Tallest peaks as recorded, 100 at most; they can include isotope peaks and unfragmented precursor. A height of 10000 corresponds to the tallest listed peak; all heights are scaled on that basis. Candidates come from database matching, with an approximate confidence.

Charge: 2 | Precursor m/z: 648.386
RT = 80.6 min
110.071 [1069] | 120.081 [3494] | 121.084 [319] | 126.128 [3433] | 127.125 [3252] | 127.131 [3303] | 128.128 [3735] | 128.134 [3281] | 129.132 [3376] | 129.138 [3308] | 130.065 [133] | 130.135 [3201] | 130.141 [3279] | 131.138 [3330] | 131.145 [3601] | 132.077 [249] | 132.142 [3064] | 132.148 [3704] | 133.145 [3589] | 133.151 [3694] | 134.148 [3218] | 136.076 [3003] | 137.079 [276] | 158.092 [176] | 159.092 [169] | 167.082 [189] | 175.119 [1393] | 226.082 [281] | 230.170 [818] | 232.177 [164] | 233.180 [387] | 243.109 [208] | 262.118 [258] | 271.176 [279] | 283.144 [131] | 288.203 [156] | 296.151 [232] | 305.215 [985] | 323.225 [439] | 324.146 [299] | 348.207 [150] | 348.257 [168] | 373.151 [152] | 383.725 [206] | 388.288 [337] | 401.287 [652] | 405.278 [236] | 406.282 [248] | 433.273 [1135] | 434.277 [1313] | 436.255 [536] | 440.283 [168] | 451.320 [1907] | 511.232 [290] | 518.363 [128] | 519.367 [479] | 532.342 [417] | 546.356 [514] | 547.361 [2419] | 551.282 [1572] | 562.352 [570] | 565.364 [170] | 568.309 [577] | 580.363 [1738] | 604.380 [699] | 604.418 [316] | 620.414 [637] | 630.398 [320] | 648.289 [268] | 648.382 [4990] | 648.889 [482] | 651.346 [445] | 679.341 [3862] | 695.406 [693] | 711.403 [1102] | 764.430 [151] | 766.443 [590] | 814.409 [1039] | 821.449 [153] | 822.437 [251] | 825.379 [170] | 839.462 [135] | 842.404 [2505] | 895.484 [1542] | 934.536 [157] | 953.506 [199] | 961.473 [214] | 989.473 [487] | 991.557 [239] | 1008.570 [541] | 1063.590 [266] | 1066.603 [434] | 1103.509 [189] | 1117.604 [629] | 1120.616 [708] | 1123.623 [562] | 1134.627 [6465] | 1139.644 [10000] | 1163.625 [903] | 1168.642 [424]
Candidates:
- (+304.21)-GGLYAELIR (fairly confident, 90%)
Modifications: a TMTpro tag on the N-terminus; Molecular formula: C53[13C]7H99N13[15N]2O16; Intensity explained: 55%; Observed mass: 1294.757 Da; Stretches of unproven order: G2-L3
Assigned peaks: reporter ion = 126.128, reporter ion = 127.125, reporter ion = 127.131, reporter ion = 128.128, reporter ion = 128.134, reporter ion = 129.132, reporter ion = 129.138, reporter ion = 130.135, reporter ion = 130.141, reporter ion = 131.138, reporter ion = 131.145, reporter ion = 132.142, reporter ion = 132.148, reporter ion = 133.145, reporter ion = 133.151, reporter ion = 134.148, immonium Y = 136.076, immonium Y isotope = 137.079, y1-NH3 = 158.092, y1 = 175.119, y2-NH3 = 271.176, y2 = 288.203, tag ion = 305.215, y3 = 401.287, b3 = 532.342, precursor^2+ = 648.382, precursor^2+ isotope = 648.889, b4 = 695.406, y6 = 764.430, b5 = 766.443, b6 = 895.484, y8 = 934.536, b7 = 1008.570

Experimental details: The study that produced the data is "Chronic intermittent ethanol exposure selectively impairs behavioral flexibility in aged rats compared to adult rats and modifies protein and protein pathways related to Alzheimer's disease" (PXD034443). Taxonomy: Rattus norvegicus. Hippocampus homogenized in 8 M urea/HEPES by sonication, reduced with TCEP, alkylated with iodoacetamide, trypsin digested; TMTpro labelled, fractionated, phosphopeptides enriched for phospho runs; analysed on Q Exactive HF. Sample details: material: hippocampus; time: young adult (8 weeks old at start); tmt mix: ethanol gavage and water gavage rats; fraction: 5. Cleavage enzyme: trypsin. What were the spectra measured on? Q Exactive HF.